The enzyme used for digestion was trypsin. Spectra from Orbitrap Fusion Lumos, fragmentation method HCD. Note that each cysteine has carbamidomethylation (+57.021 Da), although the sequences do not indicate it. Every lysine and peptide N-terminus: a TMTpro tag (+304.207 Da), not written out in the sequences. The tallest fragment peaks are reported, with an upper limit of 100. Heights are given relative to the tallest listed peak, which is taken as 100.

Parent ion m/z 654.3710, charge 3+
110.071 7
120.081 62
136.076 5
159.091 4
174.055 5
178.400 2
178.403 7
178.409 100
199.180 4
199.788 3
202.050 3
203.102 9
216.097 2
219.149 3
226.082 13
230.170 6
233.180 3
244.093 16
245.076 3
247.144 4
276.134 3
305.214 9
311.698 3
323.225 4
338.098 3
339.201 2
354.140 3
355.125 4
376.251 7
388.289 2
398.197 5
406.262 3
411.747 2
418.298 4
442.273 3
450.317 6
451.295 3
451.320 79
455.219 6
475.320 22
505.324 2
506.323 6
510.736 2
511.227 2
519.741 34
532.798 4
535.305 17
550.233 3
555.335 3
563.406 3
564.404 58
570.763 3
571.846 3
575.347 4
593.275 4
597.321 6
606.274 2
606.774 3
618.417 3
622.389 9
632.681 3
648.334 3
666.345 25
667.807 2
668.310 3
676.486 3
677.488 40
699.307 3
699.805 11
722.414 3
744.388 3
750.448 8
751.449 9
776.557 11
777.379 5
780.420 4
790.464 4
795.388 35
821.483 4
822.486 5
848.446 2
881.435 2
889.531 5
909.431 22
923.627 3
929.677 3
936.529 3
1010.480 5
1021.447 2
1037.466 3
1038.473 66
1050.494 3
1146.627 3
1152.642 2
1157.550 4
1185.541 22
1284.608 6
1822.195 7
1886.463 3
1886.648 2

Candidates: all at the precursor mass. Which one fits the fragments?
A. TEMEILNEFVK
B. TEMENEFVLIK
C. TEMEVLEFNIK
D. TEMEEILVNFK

The peptide is TEMENEFVLIK (B). Count of matched b and y ions: 5 for A, 13 for B, 6 for C and 5 for D.

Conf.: 99%
Marked peaks:
120.081 → immonium F
216.097 → internal-EN-CO
219.149 → internal-FV-CO
226.082 → internal-EN-H2O
244.093 → internal-EN
247.144 → internal-FV
305.214 → whole tag
406.262 → b(1)
451.320 → y(1)
535.305 → b(2)
564.404 → y(2)
575.347 → y(7)-NH3++
648.334 → b(3)-H2O
666.345 → b(3)
677.488 → y(3)
776.557 → y(4)
777.379 → b(4)-H2O
795.388 → b(4)
881.435 → a(5)
909.431 → b(5)
923.627 → y(5)
1010.480 → a(6)
1021.447 → b(6)-NH3
1038.473 → b(6)
1157.550 → a(7)
1185.541 → b(7)
1284.608 → b(8)